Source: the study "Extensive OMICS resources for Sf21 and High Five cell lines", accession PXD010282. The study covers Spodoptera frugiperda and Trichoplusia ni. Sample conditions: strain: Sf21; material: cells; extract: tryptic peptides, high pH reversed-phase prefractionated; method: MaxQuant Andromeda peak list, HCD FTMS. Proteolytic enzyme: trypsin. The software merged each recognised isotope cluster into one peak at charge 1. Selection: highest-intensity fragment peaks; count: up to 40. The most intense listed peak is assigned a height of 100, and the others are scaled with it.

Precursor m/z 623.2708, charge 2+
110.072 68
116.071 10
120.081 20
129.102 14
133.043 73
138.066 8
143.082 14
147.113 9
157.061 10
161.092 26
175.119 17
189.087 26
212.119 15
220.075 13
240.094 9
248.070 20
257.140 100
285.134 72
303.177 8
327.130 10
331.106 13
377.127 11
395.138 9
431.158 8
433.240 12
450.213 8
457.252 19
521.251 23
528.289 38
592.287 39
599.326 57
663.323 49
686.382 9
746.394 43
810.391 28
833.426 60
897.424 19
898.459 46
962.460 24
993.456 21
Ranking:
  TSC[Carbamidomethyl]SFAAAM[Oxidation]QR [confident]
Mods: carbamidomethylation on C3 and oxidation on M9 | Formula: C49H80N16O18S2 | Calculated monoisotopic mass: 1244.5278 Da | Bonds covered: 9 of 10
Assignments:
110.072 68 none
116.071 10 none
120.081 20 imm(F)
129.102 14 none
133.043 73 imm(C(cam))
138.066 8 none
143.082 14 none
147.113 9 none
157.061 10 none
161.092 26 a2
175.119 17 y1
189.087 26 b2
212.119 15 none
220.075 13 none
240.094 9 none
248.070 20 none
257.140 100 none
285.134 72 none
303.177 8 y2
327.130 10 none
331.106 13 b3-H2O
377.127 11 int. C[Carbamidomethyl]SF-H2O
395.138 9 int. C[Carbamidomethyl]SF
431.158 8 none
433.240 12 none
450.213 8 y3
457.252 19 y4-CH4SO
521.251 23 y4
528.289 38 y5-CH4SO
592.287 39 y5
599.326 57 y6-CH4SO
663.323 49 y6
686.382 9 none
746.394 43 y7-CH4SO
810.391 28 y7
833.426 60 y8-CH4SO
897.424 19 y8
898.459 46 none
962.460 24 none
993.456 21 y9-CH4SO